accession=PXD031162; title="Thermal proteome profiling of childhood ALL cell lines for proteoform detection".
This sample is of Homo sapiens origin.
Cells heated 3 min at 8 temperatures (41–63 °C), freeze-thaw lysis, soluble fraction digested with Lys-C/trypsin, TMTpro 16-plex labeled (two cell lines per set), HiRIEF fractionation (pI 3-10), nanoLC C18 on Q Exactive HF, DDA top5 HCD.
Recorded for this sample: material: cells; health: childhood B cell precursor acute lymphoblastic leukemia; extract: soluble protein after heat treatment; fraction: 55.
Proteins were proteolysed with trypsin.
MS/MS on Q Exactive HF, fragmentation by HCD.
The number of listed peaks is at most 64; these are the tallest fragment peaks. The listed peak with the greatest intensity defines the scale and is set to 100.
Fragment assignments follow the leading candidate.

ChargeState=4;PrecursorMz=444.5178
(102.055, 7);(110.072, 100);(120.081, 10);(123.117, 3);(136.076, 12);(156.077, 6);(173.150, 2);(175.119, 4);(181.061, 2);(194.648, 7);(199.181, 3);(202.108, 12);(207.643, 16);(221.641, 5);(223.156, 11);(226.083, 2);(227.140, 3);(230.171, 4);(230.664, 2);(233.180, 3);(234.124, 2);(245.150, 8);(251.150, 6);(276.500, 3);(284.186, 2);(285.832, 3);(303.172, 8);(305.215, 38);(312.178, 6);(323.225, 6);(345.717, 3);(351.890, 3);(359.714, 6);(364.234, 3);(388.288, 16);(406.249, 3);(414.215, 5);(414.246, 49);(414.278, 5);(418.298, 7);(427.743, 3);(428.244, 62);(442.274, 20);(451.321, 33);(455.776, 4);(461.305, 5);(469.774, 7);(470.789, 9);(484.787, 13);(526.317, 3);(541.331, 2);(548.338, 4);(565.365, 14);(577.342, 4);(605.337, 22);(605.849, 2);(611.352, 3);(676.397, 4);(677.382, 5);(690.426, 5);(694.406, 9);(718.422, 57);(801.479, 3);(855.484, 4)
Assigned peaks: 451.321 -> y1 | 565.365 -> y2 | 694.406 -> y3 | 442.274 -> b1 | 221.641 -> b1²⁺ | 605.337 -> b2 | 303.172 -> b2²⁺ | 718.422 -> b3 | 359.714 -> b3²⁺ | 855.484 -> b4 | 428.244 -> b4²⁺ | 285.832 -> b4³⁺ | 484.787 -> b5²⁺ | 541.331 -> b6²⁺ | 605.849 -> b7²⁺ | 548.338 -> y2-NH3 | 676.397 -> y3-H2O | 677.382 -> y3-NH3 | 414.278 -> a1 | 577.342 -> a2 | 690.426 -> a3 | 223.156 -> internal-LH-CO | 251.150 -> internal-LH | 364.234 -> internal-LHI | 414.215 -> internal-YLH | 102.055 -> Imm-E | 110.072 -> Imm-H | 136.076 -> Imm-Y | 305.215 -> whole tag
Interpretation: (+304.21)-HYLHIIENK(+304.21) - 0.99
Formula: C70[13C]14H133N17[15N]4O20
Precursor mass error: +1.9 ppm
Share of listed intensity explained: 67%
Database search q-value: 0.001
Species: Homo sapiens
Residues whose order the peaks leave open: none